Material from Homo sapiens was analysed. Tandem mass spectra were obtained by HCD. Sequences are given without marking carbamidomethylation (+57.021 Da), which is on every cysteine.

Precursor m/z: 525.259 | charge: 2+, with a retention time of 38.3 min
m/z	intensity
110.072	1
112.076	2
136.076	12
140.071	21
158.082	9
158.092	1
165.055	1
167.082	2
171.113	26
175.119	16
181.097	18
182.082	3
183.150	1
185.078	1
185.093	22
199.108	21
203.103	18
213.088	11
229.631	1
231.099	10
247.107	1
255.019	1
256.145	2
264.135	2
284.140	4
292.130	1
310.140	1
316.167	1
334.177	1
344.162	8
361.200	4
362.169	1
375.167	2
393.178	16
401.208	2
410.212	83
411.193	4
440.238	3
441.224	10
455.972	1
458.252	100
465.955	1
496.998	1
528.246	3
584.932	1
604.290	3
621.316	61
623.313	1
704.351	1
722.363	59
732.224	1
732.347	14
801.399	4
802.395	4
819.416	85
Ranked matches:
1) ETPTYPWR - 99%
PTMs: none; Elemental formula: C49H68N12O14; Explained intensity: 83%; Observed mass: 1048.503 Da; Stretches of unproven order: E1-T2
Peak assignments:
| m/z | ion |
|---|---|
| 175.119 | y1 +R |
| 361.200 | y2 +W |
| 458.252 | y3 +P |
| 621.316 | y4 +Y |
| 722.363 | y5 +T |
| 819.416 | y6 +P |
| 410.212 | y6 2+ |
| 231.099 | b2 +ET |
| 158.092 | y1-NH3 |
| 440.238 | y3-H2O |
| 441.224 | y3-NH3 |
| 604.290 | y4-NH3 |
| 704.351 | y5-H2O |
| 801.399 | y6-H2O |
| 802.395 | y6-NH3 |
| 401.208 | y6-H2O 2+ |
| 213.088 | b2-H2O |
| 310.140 | b3-H2O |
| 203.103 | a2 |
| 171.113 | internal TP-CO |
| 181.097 | internal TP-H2O |
| 199.108 | internal TP |
| 256.145 | internal PW-CO |
| 284.140 | internal PW |
| 344.162 | internal PTY-H2O |
| 362.169 | internal PTY |
| 136.076 | immonium Y |